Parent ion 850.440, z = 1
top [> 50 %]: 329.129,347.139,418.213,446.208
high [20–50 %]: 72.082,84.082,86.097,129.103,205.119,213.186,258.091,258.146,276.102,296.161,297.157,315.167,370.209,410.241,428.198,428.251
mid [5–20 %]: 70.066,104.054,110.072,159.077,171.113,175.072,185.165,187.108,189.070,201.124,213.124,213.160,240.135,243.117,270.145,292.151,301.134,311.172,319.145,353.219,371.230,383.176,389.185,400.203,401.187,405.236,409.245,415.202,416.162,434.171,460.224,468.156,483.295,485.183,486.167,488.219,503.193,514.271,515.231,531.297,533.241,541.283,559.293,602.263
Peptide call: GMSAVISSV
Estimated probability: 0.99
Lower-ranked matches: none
Monoisotopic mass: 849.4266 Da; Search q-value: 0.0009; Precursor neutral mass: 849.433 Da; Stretches of unproven order: G1-M2, S8-V9
Labelled peaks:
72.082 imm V
86.097 imm L/I
104.054 imm M
187.108 y2-H2O
189.070 b2
205.119 y2
240.135 int SAV-H2O
258.146 int SAV
276.102 b3
292.151 y3
319.145 a4
329.129 b4-H2O
347.139 b4
371.230 int SAVI
389.185 int MSAV
405.236 y4
418.213 a5
428.198 b5-H2O
446.208 b5
531.297 a6
541.283 b6-H2O
559.293 b6

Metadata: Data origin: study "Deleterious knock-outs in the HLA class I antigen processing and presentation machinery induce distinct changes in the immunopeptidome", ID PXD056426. Species: Homo sapiens. No protease step here; the peptides were measured undigested. Spectra from Q Exactive HF, fragmentation method HCD.